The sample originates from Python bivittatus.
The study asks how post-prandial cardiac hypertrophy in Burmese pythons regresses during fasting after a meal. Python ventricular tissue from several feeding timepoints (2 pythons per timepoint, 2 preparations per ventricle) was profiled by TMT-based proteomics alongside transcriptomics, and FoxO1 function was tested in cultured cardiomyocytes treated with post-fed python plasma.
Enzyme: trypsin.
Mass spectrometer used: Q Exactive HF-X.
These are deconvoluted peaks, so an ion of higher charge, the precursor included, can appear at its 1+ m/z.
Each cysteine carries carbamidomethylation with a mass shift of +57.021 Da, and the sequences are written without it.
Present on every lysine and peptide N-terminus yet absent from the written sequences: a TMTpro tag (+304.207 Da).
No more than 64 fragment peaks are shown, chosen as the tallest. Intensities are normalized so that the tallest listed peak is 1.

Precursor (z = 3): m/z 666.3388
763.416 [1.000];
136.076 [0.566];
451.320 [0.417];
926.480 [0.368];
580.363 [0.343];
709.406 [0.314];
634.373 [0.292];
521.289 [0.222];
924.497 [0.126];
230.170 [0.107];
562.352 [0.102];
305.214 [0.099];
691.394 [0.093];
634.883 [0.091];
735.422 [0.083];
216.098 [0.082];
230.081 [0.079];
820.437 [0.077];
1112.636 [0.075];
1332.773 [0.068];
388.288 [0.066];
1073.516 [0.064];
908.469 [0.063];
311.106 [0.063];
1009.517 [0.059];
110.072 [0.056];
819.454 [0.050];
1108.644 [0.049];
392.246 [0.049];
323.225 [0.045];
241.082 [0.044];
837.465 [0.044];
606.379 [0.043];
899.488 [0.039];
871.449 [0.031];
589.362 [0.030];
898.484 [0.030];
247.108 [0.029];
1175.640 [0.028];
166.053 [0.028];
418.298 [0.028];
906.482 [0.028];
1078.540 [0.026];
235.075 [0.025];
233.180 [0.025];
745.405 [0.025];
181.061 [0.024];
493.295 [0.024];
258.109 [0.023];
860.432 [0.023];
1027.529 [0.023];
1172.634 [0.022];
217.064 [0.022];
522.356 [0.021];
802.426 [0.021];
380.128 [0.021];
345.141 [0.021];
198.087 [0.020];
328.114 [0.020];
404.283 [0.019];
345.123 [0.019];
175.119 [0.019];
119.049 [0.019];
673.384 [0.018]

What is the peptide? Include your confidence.
SELEYM[Oxidation]SQEEK
Estimated confidence: 0.99

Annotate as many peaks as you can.
136.076 Y immonium; 198.087 int SQ-H2O; 216.098 int SQ; 217.064 int M[Oxidation]S-H2O; 235.075 int M[Oxidation]S; 258.109 int QE; 305.214 tag ion; 311.106 int YM[Oxidation]; 345.141 int SQE; 392.246 b1; 451.320 y1; 493.295 a2; 521.289 b2; 562.352 y2-H2O; 580.363 y2; 606.379 a3; 634.373 b3; 691.394 y3-H2O; 709.406 y3; 735.422 a4; 745.405 b4-H2O; 763.416 b4; 819.454 y4-H2O; 820.437 y4-NH3; 837.465 y4; 898.484 a5; 906.482 y5-H2O; 908.469 b5-H2O; 924.497 y5; 926.480 b5; 1009.517 b6-CH4SO; 1073.516 b6

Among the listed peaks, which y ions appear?
y1, y2, y3, y4 and y5.